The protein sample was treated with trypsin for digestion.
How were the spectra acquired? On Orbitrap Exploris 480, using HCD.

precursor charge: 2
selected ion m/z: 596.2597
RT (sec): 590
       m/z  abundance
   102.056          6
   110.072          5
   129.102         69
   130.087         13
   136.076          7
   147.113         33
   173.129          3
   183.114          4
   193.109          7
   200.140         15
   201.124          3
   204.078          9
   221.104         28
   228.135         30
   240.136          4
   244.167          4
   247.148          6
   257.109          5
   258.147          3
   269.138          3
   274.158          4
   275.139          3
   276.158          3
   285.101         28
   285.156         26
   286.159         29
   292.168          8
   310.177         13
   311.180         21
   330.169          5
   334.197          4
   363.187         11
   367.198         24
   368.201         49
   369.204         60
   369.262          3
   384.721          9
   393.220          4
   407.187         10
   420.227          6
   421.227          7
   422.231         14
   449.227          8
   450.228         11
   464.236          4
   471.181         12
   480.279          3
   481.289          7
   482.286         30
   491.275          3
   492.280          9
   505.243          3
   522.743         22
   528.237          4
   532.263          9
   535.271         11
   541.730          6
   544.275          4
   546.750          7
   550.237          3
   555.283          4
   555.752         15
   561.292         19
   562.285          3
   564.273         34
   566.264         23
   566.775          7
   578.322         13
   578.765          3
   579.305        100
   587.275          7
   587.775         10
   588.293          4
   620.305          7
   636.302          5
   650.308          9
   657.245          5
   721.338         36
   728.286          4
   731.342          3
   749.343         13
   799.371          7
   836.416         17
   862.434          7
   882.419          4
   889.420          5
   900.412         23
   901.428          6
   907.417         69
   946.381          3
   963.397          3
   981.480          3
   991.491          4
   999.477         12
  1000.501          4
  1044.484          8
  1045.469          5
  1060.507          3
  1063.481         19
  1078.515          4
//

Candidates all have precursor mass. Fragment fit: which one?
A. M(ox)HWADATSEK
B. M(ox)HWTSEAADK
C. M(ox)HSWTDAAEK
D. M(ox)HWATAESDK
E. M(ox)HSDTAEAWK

Select A (M(ox)HWADATSEK). Matched fragment ions of the b and y series: 14 for A, 7 for B, 6 for C, 8 for D and 5 for E.

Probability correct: 99%
Fragment annotation: 129.102 y1-H2O, 907.417 y8, 721.338 y7, 147.113 y1, 285.101 b2, 221.104 b2-CH4SO, 522.743 y9++, 130.087 y1-NH3, 471.181 b3, 363.187 y3, 535.271 y5, 650.308 y6, 1044.484 y9, 102.056 imm(E), 257.109 a2, 110.072 imm(H), 657.245 b5, 728.286 b6, 464.236 y4, 276.158 y2, 258.147 y2-H2O
Likely interfering peptide: KYTYNEM(ox)VK (2+, m/z 596.29): 292.168 b2, 393.220 y3, 636.302 y5, 799.371 y6, 900.412 y7, 1045.469 b8, 1063.481 y8